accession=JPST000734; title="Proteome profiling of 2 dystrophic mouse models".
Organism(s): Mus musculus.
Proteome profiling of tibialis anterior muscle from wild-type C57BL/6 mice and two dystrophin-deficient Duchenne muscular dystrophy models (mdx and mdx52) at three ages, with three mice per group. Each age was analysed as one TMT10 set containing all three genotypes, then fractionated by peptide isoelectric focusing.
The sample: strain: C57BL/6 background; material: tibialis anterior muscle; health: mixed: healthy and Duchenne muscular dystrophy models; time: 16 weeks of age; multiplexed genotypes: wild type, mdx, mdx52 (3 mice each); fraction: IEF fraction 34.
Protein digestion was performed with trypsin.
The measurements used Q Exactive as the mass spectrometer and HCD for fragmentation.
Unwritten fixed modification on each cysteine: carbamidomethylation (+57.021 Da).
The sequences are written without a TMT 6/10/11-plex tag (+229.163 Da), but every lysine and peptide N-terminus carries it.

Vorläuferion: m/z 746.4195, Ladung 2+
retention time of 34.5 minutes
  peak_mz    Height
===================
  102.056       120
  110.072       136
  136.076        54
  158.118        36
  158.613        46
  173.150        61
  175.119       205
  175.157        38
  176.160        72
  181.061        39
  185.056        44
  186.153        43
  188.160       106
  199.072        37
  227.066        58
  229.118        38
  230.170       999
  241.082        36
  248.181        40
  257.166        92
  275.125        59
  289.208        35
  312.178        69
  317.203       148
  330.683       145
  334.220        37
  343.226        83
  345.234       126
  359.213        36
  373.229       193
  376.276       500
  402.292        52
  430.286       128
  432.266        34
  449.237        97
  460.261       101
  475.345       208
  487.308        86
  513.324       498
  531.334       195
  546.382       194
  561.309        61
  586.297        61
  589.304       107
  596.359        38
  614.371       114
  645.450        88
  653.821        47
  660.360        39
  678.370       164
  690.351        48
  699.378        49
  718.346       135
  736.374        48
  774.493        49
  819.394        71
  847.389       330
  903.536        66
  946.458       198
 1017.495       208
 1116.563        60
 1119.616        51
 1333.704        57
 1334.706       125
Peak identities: 102.056 -> immonium E, 230.170 -> cleaved tag, 345.234 -> a1, 373.229 -> b1, 376.276 -> y1, 432.266 -> a2, 460.261 -> b2, 475.345 -> y2, 546.382 -> y3, 561.309 -> a3, 589.304 -> b3, 645.450 -> y4, 690.351 -> a4, 718.346 -> b4, 774.493 -> y5, 819.394 -> a5, 847.389 -> b5, 903.536 -> y6, 946.458 -> b6, 1017.495 -> b7, 1116.563 -> b8, 1119.616 -> y8
Hits:
* E(me)SEEEVAVK | 90%
Molecular formula: C59[13C]8H112N12[15N]2O23; Matched intensity: 52%; Protein match: Histidine-rich calcium-binding protein (Hrc, Q9WVE4); Protein positions: 420-428; Organism: Mus musculus; Precursor neutral mass: 1490.824 Da; Order not fixed by the main ion series: none